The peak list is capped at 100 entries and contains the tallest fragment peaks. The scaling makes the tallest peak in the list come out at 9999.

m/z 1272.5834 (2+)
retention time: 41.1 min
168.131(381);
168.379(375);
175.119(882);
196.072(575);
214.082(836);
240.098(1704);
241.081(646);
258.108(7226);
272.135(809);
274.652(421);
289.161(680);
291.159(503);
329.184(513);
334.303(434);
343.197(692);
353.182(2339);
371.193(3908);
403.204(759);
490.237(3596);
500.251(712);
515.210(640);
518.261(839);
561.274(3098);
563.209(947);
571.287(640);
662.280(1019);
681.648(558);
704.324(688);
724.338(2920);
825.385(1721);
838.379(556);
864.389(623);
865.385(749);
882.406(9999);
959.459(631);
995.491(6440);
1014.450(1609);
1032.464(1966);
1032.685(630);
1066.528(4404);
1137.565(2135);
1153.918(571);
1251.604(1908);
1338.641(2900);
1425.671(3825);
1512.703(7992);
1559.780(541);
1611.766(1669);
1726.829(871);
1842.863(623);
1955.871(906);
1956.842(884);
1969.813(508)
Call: [+42.0106]-TNIFADDNVSSSNAALGTYASNNR - 65%
Neutral mass: 2543.152 Da
What each peak is:
ion	m/z
y8	882.406
y15	1512.703
b2	258.108
y9	995.491
y10	1066.528
b3	371.193
y14	1425.671
y4	490.237
y5	561.274
y6	724.338
y13	1338.641
b3-H2O	353.182
y11	1137.565
b9	1032.464
y12	1251.604
y7	825.385
b2-H2O	240.098
y16	1611.766
b9-H2O	1014.450
y19	1955.871
y1	175.119
b4	518.261
y2-NH3	272.135
y3	403.204
y8-NH3	865.385
b4-H2O	500.251
a3	343.197
b6	704.324
y2	289.161
b2-NH3	241.081
b5-H2O	571.287
y8-H2O	864.389

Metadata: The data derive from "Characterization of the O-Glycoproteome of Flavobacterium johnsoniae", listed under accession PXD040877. The sample comes from Flavobacterium johnsoniae UW101. Conditions of this sample: strain: UW101; extract: SDS-PAGE gel bands, trypsin digest. The enzyme used for digestion was trypsin. Mass spectrometer used: Orbitrap Fusion Lumos.